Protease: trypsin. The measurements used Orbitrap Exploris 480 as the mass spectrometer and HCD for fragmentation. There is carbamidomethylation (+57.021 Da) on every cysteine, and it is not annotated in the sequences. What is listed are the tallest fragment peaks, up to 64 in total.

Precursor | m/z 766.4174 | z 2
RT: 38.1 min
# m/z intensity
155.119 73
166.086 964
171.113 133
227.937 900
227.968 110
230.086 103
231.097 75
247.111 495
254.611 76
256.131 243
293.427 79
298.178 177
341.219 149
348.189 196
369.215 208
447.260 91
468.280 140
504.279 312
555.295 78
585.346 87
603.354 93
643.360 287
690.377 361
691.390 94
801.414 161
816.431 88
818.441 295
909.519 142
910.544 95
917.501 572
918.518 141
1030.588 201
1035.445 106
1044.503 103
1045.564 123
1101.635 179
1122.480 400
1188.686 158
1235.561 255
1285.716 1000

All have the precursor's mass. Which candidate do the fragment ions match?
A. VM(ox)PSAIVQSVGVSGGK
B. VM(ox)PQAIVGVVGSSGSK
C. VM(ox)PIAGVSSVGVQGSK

Select A (VM(ox)PSAIVQSVGVSGGK). Compare the matched b and y ions: 12 for A, 3 for B and 3 for C.

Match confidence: good
Explained peaks: {"348.189": "y4", "447.260": "y5", "504.279": "y6", "603.354": "y7", "690.377": "y8", "818.441": "y9", "917.501": "y10", "1030.588": "y11", "1101.635": "y12", "1285.716": "y14", "643.360": "y14^2+", "247.111": "b2", "585.346": "y7-18", "801.414": "y9-17", "256.131": "PSA internal", "341.219": "IVQ internal"}
Further peaks fit a co-eluting peptide: IPSAVGYQPTLATDM(ox)GTM(ox)QER (3+), giving b3 298.178, b4 369.215, b5 468.280, b8 816.431